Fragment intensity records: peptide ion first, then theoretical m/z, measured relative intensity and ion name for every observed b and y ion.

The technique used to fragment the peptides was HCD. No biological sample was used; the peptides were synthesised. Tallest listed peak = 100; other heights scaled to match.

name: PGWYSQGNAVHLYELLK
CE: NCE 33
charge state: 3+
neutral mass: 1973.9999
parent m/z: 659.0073
         m/e     Relative          ion
======================================
    1634.854            5          y14
    1602.734            3          b14
    1471.790           24          y13
    1384.758            8          y12
    1310.628            3          b12
    1256.700           46          y11
    1199.678           11          y10
    1197.544            6          b11
    1085.635           20           y9
    1060.485           17          b10
    1014.598           33           y8
     961.416           19           b9
     939.481           16       y16^2+
     915.530          100           y7
     910.970            9       y15^2+
     890.379           13           b8
     858.412            8       b15^2+
     817.930           38       y14^2+
     801.870           34       b14^2+
     778.471           53           y6
     776.336            4           b7
     737.349            5       b13^2+
     736.399           50       y13^2+
     719.315            7           b6
     692.883            7       y12^2+
     665.387           43           y5
     655.817           19       b12^2+
     628.854           20       y11^2+
     600.343            5       y10^2+
     599.275           34       b11^2+
     591.256            7           b5
     543.321            2        y9^2+
     507.803            6        y8^2+
     504.224           29           b4
     502.324           16           y4
     458.269           35        y7^2+
     373.281           23           y3
     341.161           74           b3
     260.197           42           y2
     187.144            9        y3^2+
     155.081           54           b2
     147.113           65           y1

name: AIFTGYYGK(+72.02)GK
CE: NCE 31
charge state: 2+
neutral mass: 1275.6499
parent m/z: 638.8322
         m/e     Relative          ion
======================================
    1092.536            7           y9
     945.468           58           y8
     844.420           81           y7
     816.393            2           b7
     787.398           30           y6
     624.335           55           y5
     603.314           13       y10^2+
     546.772            3        y9^2+
     461.272           72           y4
     433.245            6           b4
     404.250           22           y3
     394.203            2        y6^2+
     332.197           12           b3
     312.671            1        y5^2+
     204.134           23           y2
     185.128          100           b2
     147.113           41           y1

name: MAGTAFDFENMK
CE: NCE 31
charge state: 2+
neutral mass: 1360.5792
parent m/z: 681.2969
         m/e     Relative          ion
======================================
    1230.546           12          y11
    1159.509           43          y10
    1102.487           14           y9
    1001.440           71           y8
     930.403          100           y7
     783.334           58           y6
     668.307           44           y5
     615.777            3       y11^2+
     580.258            3       y10^2+
     579.260            5           b6
     551.747            7        y9^2+
     521.239           28           y4
     501.223            1        y8^2+
     465.705            4        y7^2+
     432.191            4           b5
     392.196           33           y3
     361.154            8           b4
     278.153            4           y2
     260.106           31           b3
     203.085           86           b2
     147.113           19           y1

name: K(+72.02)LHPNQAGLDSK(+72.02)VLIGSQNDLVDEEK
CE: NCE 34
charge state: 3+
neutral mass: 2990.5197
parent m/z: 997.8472
         m/e     Relative          ion
======================================
    1532.807           34          b13
    1459.728           25          y13
    1433.738           45          b12
    1346.643           26          y12
    1339.667           43       y24^2+
    1233.622           64          b11
    1233.559           56          y11
    1146.590           86          b10
    1031.563           44           b9
     961.447           28           y8
     918.479           28           b8
     861.458           28           b7
     847.404           20           y7
     790.421           16           b6
     732.377           57           y6
     619.293           61           y5
     520.225          100           y4
     451.266           53           b3
     314.207           52           b2
     276.155           41           y2
     147.113           75           y1

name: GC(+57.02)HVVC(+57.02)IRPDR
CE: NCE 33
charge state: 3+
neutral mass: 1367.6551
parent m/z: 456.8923
         m/e     Relative          ion
======================================
     576.309           55        y9^2+
     553.255            2           b5
     507.779          100        y8^2+
     458.245           69        y7^2+
     454.187            5           b4
     408.711           13        y6^2+
     387.199           17           y3
     355.118           16           b3
     328.696            3        y5^2+
     218.059            8           b2
     175.119           43           y1